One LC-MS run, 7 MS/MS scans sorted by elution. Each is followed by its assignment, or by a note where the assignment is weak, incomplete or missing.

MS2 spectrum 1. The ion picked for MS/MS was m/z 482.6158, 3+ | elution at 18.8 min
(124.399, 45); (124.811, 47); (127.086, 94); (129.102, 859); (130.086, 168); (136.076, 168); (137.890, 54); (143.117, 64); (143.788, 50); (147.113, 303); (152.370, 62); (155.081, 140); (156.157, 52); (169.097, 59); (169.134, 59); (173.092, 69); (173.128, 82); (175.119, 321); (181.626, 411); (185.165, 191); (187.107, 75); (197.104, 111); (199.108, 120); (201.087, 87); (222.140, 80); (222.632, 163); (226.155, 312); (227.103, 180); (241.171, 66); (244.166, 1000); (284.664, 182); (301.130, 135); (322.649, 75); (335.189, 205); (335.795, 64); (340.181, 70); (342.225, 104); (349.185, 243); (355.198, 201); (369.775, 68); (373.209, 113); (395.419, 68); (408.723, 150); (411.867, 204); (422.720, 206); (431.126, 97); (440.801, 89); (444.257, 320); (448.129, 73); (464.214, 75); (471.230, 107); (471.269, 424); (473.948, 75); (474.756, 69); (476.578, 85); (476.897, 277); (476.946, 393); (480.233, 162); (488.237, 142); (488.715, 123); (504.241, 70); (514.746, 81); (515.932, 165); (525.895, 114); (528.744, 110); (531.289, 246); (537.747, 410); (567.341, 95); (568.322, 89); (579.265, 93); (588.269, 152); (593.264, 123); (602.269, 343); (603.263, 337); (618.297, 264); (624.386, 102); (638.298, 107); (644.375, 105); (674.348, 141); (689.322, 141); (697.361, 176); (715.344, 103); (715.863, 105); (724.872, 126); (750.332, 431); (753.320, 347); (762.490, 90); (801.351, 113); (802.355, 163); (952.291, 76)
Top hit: no reliable match
A peptide near this m/z would explain some peaks: GRKEPEFDDEPK, charge 3, m/z 482.90; its peaks: y1 147.11, y2 244.17, b3 342.23, y3 373.21, b4 471.27, y4 488.24, b5 568.32, y5 603.26, b6 697.36, y6 750.33

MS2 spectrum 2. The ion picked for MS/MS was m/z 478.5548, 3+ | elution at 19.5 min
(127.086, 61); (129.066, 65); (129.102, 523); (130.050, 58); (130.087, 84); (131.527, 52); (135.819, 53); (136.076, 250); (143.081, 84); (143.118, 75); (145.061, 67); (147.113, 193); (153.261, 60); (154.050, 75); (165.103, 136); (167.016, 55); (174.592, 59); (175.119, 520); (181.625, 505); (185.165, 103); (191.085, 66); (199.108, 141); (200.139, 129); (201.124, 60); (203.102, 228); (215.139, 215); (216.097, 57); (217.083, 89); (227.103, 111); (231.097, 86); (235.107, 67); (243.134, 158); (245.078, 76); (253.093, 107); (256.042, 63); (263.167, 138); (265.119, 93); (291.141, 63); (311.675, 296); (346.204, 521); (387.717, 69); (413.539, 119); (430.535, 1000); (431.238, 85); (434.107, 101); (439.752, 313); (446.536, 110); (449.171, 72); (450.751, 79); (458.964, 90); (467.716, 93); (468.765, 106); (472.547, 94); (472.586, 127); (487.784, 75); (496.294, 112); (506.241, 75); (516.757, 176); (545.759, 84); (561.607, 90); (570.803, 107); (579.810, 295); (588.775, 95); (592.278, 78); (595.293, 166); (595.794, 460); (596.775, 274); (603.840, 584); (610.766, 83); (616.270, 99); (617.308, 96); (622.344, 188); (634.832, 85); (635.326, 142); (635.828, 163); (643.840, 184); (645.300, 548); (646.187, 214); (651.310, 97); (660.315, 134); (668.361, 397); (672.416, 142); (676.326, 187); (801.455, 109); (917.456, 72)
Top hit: no peptide assigned

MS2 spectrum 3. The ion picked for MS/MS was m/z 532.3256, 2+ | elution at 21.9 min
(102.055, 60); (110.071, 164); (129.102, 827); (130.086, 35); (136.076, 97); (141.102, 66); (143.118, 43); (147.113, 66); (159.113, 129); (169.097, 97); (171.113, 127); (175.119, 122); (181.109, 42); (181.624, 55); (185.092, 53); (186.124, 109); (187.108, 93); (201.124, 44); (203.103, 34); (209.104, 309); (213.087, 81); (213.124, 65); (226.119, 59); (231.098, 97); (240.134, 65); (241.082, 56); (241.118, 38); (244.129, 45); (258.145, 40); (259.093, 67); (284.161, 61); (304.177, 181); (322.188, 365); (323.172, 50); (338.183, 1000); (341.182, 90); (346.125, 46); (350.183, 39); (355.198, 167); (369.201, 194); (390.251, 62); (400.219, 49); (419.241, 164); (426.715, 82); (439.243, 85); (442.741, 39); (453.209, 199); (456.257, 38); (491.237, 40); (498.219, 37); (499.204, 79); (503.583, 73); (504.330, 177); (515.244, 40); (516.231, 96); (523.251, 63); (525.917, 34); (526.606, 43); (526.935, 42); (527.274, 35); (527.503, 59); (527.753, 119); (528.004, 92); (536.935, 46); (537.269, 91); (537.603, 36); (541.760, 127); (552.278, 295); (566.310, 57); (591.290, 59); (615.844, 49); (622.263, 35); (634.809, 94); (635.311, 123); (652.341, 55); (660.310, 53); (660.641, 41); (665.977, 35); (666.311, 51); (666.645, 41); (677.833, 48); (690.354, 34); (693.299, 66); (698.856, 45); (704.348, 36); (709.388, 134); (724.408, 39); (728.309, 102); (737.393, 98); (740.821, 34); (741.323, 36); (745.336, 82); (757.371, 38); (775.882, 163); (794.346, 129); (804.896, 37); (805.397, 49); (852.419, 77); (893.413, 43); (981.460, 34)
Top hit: none found

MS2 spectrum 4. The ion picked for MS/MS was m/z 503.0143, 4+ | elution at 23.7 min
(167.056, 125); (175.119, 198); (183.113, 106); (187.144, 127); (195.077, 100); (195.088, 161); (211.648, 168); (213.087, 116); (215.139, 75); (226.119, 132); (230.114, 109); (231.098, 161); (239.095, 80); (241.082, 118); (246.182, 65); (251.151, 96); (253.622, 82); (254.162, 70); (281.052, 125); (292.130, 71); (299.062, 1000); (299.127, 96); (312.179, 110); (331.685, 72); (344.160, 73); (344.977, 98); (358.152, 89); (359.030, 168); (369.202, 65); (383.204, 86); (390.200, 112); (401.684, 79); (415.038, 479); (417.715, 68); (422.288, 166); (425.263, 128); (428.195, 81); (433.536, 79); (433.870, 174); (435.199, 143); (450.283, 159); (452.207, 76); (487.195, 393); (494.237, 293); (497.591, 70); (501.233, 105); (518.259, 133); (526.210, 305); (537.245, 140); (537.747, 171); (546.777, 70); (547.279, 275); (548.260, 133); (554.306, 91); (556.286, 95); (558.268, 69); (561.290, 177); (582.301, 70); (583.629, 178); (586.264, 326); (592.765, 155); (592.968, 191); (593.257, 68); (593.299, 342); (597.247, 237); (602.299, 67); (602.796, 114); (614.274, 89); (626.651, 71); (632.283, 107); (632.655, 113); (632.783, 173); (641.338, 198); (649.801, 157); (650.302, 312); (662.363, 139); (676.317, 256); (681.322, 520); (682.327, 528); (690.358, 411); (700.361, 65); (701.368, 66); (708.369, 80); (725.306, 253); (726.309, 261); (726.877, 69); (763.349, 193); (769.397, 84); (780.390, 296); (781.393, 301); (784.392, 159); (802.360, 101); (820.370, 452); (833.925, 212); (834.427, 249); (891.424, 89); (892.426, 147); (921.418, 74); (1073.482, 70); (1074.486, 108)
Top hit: ITQVDGHSSKEDTHTLLK - very weak
Ions assigned:
ion	m/z
y3++	187.14
b2	215.14
y15+++	556.29
y17+++	632.66
y13++	726.88
y14++	784.39
y15++	833.93
y15++ isotope	834.43
Probable co-eluting peptide: GHYEVTGSDDEAVK, charge 3, m/z 502.90; its peaks: b2 195.09, y2 246.18, b3 358.15, b4 487.20, y5 561.29, b5 586.26, y6 676.32, y7 763.35, y8 820.37, y9 921.42

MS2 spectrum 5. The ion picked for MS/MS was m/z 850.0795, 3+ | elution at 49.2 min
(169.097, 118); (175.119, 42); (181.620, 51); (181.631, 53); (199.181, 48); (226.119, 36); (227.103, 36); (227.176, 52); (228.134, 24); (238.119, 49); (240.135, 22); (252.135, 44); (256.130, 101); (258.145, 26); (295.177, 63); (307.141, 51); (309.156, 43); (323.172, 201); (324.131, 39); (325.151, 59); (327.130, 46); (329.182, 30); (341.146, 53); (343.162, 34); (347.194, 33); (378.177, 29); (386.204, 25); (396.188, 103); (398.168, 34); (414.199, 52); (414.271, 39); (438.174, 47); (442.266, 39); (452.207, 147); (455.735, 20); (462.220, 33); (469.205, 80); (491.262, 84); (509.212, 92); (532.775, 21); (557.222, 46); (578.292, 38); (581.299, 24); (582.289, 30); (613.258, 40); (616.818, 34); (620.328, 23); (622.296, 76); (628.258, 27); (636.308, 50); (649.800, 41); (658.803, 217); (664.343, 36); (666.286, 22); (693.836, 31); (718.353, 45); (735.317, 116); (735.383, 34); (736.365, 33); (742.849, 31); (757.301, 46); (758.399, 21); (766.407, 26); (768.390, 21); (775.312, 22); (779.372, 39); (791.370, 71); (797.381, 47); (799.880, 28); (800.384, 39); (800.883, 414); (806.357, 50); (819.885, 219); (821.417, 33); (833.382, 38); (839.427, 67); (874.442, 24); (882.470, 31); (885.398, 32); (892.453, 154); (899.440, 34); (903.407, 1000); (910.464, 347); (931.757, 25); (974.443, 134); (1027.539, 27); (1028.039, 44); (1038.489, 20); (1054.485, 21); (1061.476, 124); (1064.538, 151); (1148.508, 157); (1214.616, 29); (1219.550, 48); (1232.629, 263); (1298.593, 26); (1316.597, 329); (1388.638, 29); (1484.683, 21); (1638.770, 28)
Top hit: unidentified

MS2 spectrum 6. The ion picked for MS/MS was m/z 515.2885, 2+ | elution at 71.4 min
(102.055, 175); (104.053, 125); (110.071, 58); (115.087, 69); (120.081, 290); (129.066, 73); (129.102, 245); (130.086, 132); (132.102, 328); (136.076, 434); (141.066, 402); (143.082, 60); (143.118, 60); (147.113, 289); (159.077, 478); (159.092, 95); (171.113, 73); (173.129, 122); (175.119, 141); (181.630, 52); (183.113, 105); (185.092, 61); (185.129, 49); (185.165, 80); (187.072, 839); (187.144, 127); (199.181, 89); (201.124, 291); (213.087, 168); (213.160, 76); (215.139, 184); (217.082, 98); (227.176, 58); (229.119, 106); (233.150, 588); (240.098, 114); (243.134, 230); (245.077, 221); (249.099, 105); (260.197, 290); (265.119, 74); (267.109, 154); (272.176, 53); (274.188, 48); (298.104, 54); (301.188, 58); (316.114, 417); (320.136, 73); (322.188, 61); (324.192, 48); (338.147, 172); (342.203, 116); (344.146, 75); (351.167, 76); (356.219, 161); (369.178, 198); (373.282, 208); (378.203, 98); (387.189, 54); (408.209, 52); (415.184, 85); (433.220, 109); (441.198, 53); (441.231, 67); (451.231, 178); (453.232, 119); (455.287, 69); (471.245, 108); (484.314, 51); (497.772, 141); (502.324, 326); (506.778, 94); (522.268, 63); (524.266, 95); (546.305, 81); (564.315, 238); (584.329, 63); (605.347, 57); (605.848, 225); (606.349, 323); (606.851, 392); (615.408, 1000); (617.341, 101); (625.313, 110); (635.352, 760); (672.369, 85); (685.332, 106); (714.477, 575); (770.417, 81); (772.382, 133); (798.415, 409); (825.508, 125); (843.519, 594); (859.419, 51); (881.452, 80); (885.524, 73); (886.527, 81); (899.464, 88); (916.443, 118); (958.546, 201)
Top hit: ADIIARENK - weak
Ions assigned:
ion	m/z
imm E	102.06
y1-H2O	129.10
y1-NH3	130.09
y1	147.11
a2	159.08
b2	187.07
parent-NH3++	506.78
y4	546.31
y5	617.34
y7-H2O	825.51
y7	843.52
y8	958.55

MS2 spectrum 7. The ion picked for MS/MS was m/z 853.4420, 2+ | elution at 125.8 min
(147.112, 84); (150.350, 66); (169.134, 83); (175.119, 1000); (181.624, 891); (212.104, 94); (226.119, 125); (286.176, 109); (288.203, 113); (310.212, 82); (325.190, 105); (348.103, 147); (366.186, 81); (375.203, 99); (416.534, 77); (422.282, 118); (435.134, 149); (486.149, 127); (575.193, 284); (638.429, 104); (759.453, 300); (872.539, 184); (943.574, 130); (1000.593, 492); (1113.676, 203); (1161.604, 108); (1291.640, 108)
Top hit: no peptide assigned

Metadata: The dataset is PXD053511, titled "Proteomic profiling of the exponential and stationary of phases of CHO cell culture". The sample was prepared from Cricetulus griseus. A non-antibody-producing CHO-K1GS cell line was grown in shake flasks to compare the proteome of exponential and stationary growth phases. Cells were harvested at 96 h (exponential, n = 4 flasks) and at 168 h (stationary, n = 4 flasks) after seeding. Recorded for this sample: strain: CHO-K1GS (non-antibody producing); material: cell pellet; medium: CD FortiCHO with 4 mM L-glutamine; treatment: cycloheximide before harvest; dose: 100 µg/ml for 5 min; time: 96 h (exponential phase). Proteolysis was carried out with trypsin. Setup: Orbitrap Eclipse, HCD.